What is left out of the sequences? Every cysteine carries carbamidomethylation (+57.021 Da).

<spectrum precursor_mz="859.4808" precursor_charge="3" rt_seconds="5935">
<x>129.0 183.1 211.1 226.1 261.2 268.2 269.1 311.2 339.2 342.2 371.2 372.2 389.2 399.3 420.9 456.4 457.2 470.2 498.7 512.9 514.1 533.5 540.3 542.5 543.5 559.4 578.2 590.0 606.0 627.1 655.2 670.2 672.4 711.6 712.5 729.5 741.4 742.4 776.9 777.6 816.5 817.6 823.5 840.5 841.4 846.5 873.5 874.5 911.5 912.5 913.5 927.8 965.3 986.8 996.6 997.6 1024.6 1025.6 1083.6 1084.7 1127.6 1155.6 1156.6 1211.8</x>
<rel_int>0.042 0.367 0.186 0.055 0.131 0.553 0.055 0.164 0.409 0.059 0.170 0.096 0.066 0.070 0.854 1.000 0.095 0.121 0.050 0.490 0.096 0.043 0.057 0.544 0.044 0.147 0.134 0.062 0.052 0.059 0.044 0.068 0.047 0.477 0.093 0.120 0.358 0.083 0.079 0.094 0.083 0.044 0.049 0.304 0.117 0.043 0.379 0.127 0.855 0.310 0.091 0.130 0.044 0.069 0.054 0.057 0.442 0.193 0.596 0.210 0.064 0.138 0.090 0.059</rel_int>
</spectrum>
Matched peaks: y2 +NK (261.2), y3 +Q (389.2), y5 +GI (559.4), y6 +L (672.4), y7 +G (729.5), y8 +S (816.5), y9 +G (873.5), y11 +PI (1083.6), y11(2+) (542.5), y13 +GA (1211.8), y15(2+) +PL (711.6), y16(2+) +M (776.9), b3 +RLE (399.3), b7 (741.4), b8 +V (840.5), b8(2+) (420.9), b9 +A (911.5), b9(2+) (456.4), b10 +I (1024.6), b10(2+) (512.9), b11 +M (1155.6), b8-NH3 (823.5), a10 (996.6), b11(2+) or y12(2+) (578.2), b7 isotope (742.4), y8 isotope (817.6), b8 isotope (841.4), y9 isotope (874.5), b9 isotope (912.5), b10 isotope (1025.6), y11 isotope (1084.7), b11 isotope (1156.6)
Proposed peptide: RLEDVGAVAIMPLGAPIGSGLGIQNK, 99%
Modifications: none | Calculated mass: 2575.4156 Da | Precursor mass error: +1.9 ppm | Backbone bonds with an ion: 15 of 25 | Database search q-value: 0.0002 | Measured neutral mass: 2575.421 Da | Order taken from the database: R1-E3, D4-A7, P12-L13, G14-A15, P16-I17, G22-I23, N25-K26

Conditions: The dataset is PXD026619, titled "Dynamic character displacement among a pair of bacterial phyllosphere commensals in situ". Species listed for the study: Rhizobium sp. Leaf68 and Sphingomonas sp. Leaf257. Enzymatic digestion was performed using trypsin. Precursors were fragmented using HCD; instrument: Orbitrap Fusion. Expect fragment mass errors of up to 0.5 m/z.